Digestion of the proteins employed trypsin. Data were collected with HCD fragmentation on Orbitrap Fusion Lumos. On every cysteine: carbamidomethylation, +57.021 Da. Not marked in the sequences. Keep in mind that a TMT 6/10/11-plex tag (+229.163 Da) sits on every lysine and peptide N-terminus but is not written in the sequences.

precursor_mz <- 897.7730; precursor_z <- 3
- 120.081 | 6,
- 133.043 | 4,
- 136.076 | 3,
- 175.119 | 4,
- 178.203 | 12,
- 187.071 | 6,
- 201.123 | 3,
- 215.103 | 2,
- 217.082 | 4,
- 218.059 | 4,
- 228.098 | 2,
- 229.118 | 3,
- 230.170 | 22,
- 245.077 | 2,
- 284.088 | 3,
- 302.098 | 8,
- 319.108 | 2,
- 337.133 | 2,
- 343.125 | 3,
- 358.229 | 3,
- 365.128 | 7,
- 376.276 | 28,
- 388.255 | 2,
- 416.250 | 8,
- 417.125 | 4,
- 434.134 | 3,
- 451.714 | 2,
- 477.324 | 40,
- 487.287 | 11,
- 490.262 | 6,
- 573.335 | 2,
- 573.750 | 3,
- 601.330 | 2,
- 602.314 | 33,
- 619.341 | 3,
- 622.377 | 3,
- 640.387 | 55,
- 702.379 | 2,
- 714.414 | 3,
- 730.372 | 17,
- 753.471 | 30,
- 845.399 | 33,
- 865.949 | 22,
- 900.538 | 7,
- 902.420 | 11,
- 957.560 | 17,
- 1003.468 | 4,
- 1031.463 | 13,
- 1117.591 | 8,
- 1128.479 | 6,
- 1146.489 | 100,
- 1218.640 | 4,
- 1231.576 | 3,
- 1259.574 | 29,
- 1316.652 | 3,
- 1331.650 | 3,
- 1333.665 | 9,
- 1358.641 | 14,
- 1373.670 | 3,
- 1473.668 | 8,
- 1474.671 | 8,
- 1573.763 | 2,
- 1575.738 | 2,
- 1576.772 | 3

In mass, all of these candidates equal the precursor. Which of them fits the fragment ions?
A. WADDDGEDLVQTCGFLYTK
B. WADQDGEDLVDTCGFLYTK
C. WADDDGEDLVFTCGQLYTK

Result: B, WADQDGEDLVDTCGFLYTK. How many b and y ions does each candidate match? 12 for A, 20 for B and 7 for C.

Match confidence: confident, 99%
Peaks accounted for: imm F at 120.081, imm C(cam) at 133.043, imm Y at 136.076, internal-AD at 187.071, internal-DL-CO at 201.123, internal-VD at 215.103, internal-DT at 217.082, internal-CG at 218.059, internal-DL at 229.118, cleaved tag at 230.170, internal-ED at 245.077, internal-DGE-H2O at 284.088, internal-DGE at 302.098, internal-TCG at 319.108, internal-CGF at 365.128, y1 at 376.276, a1 at 388.255, b1 at 416.250, internal-DGED at 417.125, internal-DTCG at 434.134, y2 at 477.324, b2 at 487.287, b3 at 602.314, y3-H2O at 622.377, y3 at 640.387, a4 at 702.379, b4 at 730.372, y4 at 753.471, b5 at 845.399, y5 at 900.538, b6 at 902.420, y6 at 957.560, a7 at 1003.468, b7 at 1031.463, y7 at 1117.591, b8-H2O at 1128.479, b8 at 1146.489, y8 at 1218.640, a9 at 1231.576, b9 at 1259.574, y9 at 1333.665, b10 at 1358.641, b11 at 1473.668, b11 isotope at 1474.671